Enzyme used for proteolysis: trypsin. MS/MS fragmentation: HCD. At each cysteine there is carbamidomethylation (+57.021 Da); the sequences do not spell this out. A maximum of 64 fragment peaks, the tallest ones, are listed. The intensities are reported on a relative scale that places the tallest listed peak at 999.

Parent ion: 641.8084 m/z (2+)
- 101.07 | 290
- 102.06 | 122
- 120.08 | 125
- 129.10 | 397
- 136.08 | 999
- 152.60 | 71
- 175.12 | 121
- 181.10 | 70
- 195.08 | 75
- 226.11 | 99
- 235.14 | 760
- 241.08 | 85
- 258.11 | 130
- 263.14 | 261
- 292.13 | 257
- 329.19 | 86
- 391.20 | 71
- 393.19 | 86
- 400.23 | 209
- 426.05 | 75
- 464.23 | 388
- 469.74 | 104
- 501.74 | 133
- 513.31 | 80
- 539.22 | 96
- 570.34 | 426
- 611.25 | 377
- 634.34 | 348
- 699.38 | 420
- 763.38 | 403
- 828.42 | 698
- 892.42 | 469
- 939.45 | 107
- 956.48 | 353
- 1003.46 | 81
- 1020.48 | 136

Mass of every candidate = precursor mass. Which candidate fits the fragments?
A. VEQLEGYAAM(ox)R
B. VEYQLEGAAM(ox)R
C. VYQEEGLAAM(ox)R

C (VYQEEGLAAM(ox)R).

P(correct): 0.99
Ion assignments:
* 136.08 = immonium Y
* 235.14 = a(2)
* 828.42 = y(8)-CH4SO
* 892.42 = y(8)
* 570.34 = y(6)-CH4SO
* 699.38 = y(7)-CH4SO
* 763.38 = y(7)
* 464.23 = y(4)
* 956.48 = y(9)-CH4SO
* 634.34 = y(6)
* 101.07 = immonium Q
* 263.14 = b(2)
* 292.13 = YQ internal
* 400.23 = y(4)-CH4SO
* 1020.48 = y(9)
* 501.74 = y(9)-H2O^2
* 258.11 = QE internal
* 102.06 = immonium E
* 175.12 = y(1)
* 393.19 = y(3)
* 329.19 = y(3)-CH4SO
* 1003.46 = y(9)-NH3
* 513.31 = y(5)-CH4SO
* 391.20 = b(3)